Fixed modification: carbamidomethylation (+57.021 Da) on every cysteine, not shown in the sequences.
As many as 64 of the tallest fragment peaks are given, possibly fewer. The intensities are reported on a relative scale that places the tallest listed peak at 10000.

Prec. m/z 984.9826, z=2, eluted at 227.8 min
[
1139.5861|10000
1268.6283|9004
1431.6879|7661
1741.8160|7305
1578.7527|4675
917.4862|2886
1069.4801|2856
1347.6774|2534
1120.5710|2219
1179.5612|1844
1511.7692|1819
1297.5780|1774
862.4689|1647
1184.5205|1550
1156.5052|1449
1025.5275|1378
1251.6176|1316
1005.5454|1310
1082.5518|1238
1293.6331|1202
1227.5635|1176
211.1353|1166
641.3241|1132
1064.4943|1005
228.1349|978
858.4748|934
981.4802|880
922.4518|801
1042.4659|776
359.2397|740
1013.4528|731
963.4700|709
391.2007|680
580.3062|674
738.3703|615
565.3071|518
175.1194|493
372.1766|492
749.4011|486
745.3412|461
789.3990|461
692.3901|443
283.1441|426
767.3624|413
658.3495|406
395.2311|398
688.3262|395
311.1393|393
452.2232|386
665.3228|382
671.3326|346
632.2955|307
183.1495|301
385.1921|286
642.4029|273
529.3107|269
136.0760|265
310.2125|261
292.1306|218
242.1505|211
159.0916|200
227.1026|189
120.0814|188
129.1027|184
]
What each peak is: y1 +R (175.1194); y3 +AL (359.2397); y6 +QFD (749.4011); y7 +L (862.4689); y8 +Y (1025.5275); y9 +G (1082.5518); y10 +G (1139.5861); y11 +E (1268.6283); y12 +Y (1431.6879); y13 +F (1578.7527); y14 +Y (1741.8160); b2 +VQ (228.1349); b3 +Y (391.2007); y11-NH3 (1251.6176); LQ internal (242.1505); YF-CO internal (283.1441); QY internal (292.1306); YF internal (311.1393); F immonium (120.0814); Y immonium (136.0760)
Interpretation: VQYFYEGGYLQFDALR - near certain, 99%
PTMs: none; Calculated mass: 1967.9418 Da; Precursor error: +4.5 ppm; Explained intensity: 56%; Backbone bonds with an ion: 11 of 15; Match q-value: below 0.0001; Neutral mass: 1967.951 Da; Order taken from the database: V1-Q2, Q11-D13, A14-L15

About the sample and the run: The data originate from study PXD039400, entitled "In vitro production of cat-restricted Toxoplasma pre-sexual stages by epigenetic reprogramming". The study covers Homo sapiens and Toxoplasma gondii RH. The sample: strain: RH AP2XII-1 mAID / AP2XI-2 mAID; material: infected human foreskin fibroblast cells; genotype: AP2XII-1 and AP2XI-2 conditional double knockdown (auxin-inducible degron); treatment: indole-3-acetic acid (AP2 depletion); time: 48 h; medium: DMEM with 10% fetal bovine serum. Digested with trypsin. Instrument: Q Exactive HF.